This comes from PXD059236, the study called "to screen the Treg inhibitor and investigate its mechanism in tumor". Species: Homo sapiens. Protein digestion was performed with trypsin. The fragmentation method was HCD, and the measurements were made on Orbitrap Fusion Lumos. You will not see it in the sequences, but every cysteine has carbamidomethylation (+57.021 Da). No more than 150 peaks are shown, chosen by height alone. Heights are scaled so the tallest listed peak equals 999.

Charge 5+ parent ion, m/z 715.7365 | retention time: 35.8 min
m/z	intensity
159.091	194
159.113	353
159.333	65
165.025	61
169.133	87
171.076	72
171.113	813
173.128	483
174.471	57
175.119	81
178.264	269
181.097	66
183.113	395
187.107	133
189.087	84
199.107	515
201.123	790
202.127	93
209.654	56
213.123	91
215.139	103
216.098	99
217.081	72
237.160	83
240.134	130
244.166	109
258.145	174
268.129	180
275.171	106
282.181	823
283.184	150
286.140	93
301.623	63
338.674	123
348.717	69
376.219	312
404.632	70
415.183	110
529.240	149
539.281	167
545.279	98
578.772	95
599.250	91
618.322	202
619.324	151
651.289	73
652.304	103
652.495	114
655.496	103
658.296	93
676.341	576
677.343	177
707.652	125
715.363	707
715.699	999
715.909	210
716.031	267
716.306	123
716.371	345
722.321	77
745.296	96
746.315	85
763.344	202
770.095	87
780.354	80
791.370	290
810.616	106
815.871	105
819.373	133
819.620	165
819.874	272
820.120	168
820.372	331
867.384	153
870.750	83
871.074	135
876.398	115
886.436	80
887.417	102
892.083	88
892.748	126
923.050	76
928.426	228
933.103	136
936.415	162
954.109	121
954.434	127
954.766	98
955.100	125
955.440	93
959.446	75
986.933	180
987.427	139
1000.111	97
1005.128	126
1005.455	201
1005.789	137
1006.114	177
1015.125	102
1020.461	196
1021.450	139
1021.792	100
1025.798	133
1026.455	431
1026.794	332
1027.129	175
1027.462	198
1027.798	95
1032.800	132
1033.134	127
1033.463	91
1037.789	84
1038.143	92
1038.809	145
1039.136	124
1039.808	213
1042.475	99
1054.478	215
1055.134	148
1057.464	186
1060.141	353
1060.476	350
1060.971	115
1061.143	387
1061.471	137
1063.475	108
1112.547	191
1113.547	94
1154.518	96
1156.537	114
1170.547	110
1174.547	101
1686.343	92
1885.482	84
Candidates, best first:
1) LSVPTSEWQRGDVFTCSVM[Oxidation]HEALHN[Deamidated]HYTQK (confidence 90%)
Modified residues: oxidation on M19 and deamidation on N25 | Theoretical neutral mass: 3573.6405 Da | Explained intensity: 35% | Backbone bonds with an ion: 14 of 29 | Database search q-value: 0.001 | Measured neutral mass: 3573.646 Da
Assigned peaks:
275.171,y2
376.219,y3
539.281,y4
676.341,y5
338.674,y5(2+)
791.370,y6
928.426,y7
1112.547,y9
763.344,y12(2+)
936.415,y15(2+)
986.933,y16(2+)
658.296,y16(3+)
1026.455,y25(3+)
1060.141,y26(3+)
1154.518,y29(3+)
201.123,b2
258.145,y2-17
183.113,b2-18
282.181,b3-18
173.128,a2
268.129,internal PTS-18
286.140,internal PTS
415.183,internal PTSE
159.091,imm W
202.127,b2 13C
283.184,b3-18 13C
677.343,y5 13C
987.427,y16(2+) 13C
1026.794,y25(3+) 13C
1027.129,y25(3+) 13C2
1027.462,y25(3+) 13C3
1060.476,y26(3+) 13C
1113.547,y9 13C